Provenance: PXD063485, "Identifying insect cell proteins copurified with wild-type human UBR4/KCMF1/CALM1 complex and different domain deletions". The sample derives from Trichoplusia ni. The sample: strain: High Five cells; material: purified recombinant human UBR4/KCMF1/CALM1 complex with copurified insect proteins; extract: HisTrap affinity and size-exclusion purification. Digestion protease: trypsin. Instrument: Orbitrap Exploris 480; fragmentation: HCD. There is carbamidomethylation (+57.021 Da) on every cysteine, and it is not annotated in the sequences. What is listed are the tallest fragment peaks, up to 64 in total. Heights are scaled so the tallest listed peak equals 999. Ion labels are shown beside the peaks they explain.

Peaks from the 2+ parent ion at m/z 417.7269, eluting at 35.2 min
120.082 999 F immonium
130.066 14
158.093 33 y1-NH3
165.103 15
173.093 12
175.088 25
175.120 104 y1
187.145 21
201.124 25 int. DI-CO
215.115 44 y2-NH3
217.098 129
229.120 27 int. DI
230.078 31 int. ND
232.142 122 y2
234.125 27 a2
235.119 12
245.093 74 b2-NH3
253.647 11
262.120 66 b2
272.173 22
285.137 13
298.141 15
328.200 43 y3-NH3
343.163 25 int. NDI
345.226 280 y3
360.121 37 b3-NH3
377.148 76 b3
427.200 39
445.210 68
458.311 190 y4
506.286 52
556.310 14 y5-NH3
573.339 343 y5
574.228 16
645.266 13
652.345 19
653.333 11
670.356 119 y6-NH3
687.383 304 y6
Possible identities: {"FNDILGR": "99%"}
PTMs: none; Chemical formula: C37H59N11O11; Calculated monoisotopic mass: 833.4396 Da; Share of listed intensity explained: 85%